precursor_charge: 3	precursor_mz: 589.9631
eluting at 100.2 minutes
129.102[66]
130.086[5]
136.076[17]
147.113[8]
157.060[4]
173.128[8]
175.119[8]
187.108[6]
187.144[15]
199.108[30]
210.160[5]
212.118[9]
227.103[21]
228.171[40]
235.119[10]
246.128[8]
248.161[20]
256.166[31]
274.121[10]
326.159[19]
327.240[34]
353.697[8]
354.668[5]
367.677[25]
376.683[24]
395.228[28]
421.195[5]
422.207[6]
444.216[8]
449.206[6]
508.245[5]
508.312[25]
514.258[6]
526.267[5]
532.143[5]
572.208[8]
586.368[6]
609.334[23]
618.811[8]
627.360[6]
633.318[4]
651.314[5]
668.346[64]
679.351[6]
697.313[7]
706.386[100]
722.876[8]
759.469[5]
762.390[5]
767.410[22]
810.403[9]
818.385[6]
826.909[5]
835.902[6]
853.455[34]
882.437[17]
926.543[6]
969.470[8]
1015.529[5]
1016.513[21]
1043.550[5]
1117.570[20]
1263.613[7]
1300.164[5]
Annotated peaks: y1 at 175.119, y5 at 609.334, y6 at 706.386, y6^2 at 353.697, y7 at 853.455, y8 at 1016.513, y9 at 1117.570, y14^2 at 835.902, b2 at 227.103, b5 at 514.258, b6 at 651.314, b6^2 at 326.159, b7^2 at 376.683, b12^2 at 697.313, y10-H2O^2 at 618.811, y13-H2O^2 at 762.390, y14-H2O^2 at 826.909, b7-H2O^2 at 367.677, b8-H2O^2 at 449.206, a2 at 199.108, immonium Y at 136.076
Possible identities:
1. PESSLHTYFPSFLSR, high, 99%
Modifications: none
Elemental formula: C82H118N20O24
Calculated mass: 1766.8628 Da
Mass error: +2.6 ppm
Intensity explained: 41%
Cleavages seen: 10 of 14
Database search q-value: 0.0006
Observed mass: 1766.867 Da

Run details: The sample material stems from Mus musculus. Peptides were generated by digestion with trypsin. Note that the data were acquired on Q Exactive with HCD fragmentation.